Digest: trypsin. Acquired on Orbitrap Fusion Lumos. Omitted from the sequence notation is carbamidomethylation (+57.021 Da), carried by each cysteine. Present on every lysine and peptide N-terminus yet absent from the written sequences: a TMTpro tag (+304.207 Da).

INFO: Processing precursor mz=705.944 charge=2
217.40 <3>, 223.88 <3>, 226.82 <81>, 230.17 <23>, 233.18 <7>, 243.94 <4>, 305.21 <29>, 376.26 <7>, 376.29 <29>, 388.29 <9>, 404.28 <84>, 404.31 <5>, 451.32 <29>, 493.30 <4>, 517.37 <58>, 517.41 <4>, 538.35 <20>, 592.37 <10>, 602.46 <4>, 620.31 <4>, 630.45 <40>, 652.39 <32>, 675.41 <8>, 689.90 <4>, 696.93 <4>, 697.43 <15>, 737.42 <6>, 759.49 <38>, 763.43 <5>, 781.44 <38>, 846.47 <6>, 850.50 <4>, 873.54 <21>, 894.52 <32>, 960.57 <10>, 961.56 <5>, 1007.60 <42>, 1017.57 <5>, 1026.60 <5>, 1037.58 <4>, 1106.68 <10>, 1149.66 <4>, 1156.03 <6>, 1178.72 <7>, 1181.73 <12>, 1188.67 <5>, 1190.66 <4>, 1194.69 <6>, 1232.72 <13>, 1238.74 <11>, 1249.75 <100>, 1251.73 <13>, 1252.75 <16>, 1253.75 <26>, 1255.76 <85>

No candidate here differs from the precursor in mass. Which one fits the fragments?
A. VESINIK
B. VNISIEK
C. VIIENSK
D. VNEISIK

VIIENSK, listed as C. Matched b and y ions by option: 4 for A, 4 for B, 12 for C and 4 for D.

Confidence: very high, 99%
Assigned peaks:
* 404.28 = b1
* 517.37 = b2
* 1007.60 = y6
* 630.45 = b3
* 759.49 = b4
* 781.44 = y4
* 652.39 = y3
* 894.52 = y5
* 376.29 = a1
* 305.21 = tag ion
* 451.32 = y1
* 873.54 = b5
* 538.35 = y2
* 697.43 = p-NH3^2
* 960.57 = b6
* 763.43 = y4-H2O
* 602.46 = a3